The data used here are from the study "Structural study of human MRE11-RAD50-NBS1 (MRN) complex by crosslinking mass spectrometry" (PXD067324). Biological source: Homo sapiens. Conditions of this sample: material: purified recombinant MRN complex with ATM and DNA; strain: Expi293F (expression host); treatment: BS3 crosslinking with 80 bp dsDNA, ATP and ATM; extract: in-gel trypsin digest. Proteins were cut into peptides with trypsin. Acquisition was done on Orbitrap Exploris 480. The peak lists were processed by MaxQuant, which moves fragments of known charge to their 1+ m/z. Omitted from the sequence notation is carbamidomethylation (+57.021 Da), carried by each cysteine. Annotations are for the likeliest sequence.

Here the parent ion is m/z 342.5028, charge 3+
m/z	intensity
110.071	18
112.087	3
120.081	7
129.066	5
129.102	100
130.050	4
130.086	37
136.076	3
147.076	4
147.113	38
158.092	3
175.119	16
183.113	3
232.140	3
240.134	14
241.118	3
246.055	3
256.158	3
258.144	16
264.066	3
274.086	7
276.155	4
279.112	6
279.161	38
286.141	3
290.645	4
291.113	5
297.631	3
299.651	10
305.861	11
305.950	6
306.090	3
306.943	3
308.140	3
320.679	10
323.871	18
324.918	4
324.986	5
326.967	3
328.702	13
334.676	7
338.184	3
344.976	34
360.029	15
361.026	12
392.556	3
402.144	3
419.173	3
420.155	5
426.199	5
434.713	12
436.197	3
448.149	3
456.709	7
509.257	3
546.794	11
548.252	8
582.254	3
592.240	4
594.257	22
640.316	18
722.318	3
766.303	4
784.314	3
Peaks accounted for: y1 = 147.113; y2 = 276.155; y6 = 784.314; y7^2 = 456.709; b5^2 = 297.631; y1-H2O = 129.102; y1-NH3 = 130.086; y2-H2O = 258.144; y6-H2O = 766.303; imm R-NH3 = 112.087
Putative peptide: IKADLREK, carrying an iron(III) ion in place of three protons (+52.911 Da) at an undetermined site - fairly confident
Protein match: Desmoplakin (DSP, P15924)